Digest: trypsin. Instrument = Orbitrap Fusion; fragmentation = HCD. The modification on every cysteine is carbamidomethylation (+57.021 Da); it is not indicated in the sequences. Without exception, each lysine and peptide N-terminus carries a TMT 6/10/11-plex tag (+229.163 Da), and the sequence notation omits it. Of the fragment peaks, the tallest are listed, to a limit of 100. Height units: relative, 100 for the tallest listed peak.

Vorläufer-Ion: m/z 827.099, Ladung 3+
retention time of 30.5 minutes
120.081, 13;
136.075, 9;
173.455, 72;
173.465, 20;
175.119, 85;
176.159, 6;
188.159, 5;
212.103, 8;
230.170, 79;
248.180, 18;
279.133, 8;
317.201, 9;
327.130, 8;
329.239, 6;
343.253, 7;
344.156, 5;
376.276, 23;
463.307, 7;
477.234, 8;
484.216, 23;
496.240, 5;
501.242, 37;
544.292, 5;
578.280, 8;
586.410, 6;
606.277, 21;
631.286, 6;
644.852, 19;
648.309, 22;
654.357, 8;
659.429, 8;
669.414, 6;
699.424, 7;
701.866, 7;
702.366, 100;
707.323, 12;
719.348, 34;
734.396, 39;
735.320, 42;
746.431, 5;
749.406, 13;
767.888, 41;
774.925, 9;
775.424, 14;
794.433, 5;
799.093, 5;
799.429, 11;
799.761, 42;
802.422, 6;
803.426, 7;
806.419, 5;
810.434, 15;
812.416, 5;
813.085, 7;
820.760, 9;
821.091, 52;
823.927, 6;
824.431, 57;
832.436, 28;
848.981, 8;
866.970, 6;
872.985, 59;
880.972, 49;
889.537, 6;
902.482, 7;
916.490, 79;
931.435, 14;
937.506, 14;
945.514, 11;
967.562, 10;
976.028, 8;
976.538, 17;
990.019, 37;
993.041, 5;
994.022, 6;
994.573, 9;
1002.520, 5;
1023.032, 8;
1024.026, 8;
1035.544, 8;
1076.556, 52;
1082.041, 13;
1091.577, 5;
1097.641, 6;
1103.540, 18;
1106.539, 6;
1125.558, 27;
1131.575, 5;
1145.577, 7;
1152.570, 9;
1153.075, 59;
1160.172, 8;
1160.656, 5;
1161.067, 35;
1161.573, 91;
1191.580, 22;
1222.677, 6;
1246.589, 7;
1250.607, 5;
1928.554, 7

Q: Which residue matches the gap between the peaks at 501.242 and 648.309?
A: The distance between the peaks is 147.067, which fits the residue mass of phenylalanine (F), 147.068.

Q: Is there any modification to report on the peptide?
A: No reportable modification.

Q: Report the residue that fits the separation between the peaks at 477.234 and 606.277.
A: Gap 129.043: glutamate (E), residue mass 129.043.

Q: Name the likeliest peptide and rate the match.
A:
* SCEEPVKDMLLAFPNDR [99%]

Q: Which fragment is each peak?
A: 120.081 immonium F, 175.119 y1+, 212.103 internal-PN, 230.170 cleaved tag, 317.201 b1+, 327.130 internal-PND, 477.234 b2+, 484.216 y4-NH3+, 501.242 y4+, 578.280 a3+, 606.277 b3+, 631.286 y5-NH3+, 644.852 b7++, 648.309 y5+, 669.414 internal-PVKD, 702.366 b8++, 707.323 a4+, 719.348 y6+, 735.320 b4+, 767.888 b9++, 774.925 y11++, 775.424 y11++ iso1, 821.091 parent-H2O+++, 824.431 b10++, 832.436 y7+, 872.985 y13++, 880.972 b11++, 916.490 b12++, 931.435 b6+, 937.506 y14++, 945.514 y8+, 990.019 b13++, 1076.556 y9+, 1082.041 y16++, 1153.075 b16++, 1191.580 y10+